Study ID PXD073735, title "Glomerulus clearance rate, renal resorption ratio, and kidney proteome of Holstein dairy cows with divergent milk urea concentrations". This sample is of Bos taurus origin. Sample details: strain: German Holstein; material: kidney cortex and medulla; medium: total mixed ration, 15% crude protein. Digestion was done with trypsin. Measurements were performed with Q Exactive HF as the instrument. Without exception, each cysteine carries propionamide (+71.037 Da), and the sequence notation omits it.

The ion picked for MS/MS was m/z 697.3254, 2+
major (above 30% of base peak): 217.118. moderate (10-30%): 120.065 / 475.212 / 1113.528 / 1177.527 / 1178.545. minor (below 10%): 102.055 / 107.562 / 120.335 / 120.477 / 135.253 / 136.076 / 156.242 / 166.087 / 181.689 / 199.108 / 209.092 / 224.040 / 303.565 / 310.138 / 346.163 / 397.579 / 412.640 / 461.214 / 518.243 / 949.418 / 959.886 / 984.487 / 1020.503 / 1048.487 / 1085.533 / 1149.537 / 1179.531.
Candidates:
1. VM[Oxidation]DRPGNYVEPT - 85%
Explained intensity: 72%
Bonds covered: 5 of 11
Peptide ends: one end was not made by the enzyme
Interpreted peaks: 120.065 is y1, 217.118 is y2, 346.163 is y3, 518.243 is b4, 949.418 is b8, 475.212 is b8²⁺, 1048.487 is b9, 1177.527 is b10, 102.055 is y1-H2O, 199.108 is y2-H2O, 984.487 is b9-CH4SO, 1113.528 is b10-CH4SO, 1149.537 is a10, 136.076 is immonium Y